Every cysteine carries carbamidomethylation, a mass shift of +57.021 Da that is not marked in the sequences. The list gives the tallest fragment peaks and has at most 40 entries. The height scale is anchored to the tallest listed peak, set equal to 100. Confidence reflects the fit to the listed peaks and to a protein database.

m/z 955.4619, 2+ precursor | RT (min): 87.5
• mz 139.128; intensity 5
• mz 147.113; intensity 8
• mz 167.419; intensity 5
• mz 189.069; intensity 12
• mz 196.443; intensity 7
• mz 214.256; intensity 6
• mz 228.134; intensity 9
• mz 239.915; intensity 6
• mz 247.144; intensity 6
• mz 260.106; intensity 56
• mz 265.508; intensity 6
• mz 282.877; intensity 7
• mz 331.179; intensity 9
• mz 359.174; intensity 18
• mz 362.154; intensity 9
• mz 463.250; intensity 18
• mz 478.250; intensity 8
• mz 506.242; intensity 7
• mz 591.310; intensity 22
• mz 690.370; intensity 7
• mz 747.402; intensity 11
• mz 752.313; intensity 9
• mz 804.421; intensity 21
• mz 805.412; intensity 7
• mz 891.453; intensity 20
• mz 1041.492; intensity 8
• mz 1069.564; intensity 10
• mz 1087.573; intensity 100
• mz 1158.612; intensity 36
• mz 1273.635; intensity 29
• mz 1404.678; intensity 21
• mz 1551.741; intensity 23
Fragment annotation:
- 147.113: y1+
- 189.069: b2+
- 228.134: internal GAV
- 247.144: internal VF
- 260.106: b3+
- 331.179: a4+
- 359.174: b4+
- 463.250: y5+
- 478.250: a5+
- 506.242: b5+
- 591.310: y7+
- 690.370: y8+
- 747.402: y9+
- 752.313: b7+
- 804.421: y10+
- 891.453: y11+
- 1069.564: y13-H2O+
- 1087.573: y13+
- 1158.612: y14+
- 1273.635: y15+
- 1404.678: y16+
- 1551.741: y17+
Ranked matches: {"MGAVFMDAPVSGGVGAASSAK": "99%"}
Molecular formula: C81H132N22O27S2; Calculated monoisotopic mass: 1908.9074 Da; Precursor mass error: +1.0 ppm; Matched intensity: 87%; Backbone bonds with an ion: 14 of 20; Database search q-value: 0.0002; Order not fixed by the main ion series: M1-G2, P9-V10, G15-A16, A17-A20

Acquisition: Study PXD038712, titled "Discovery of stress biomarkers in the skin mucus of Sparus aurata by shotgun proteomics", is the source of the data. Organism: Sparus aurata. The protease used was trypsin. Tandem mass spectra were obtained on Q Exactive.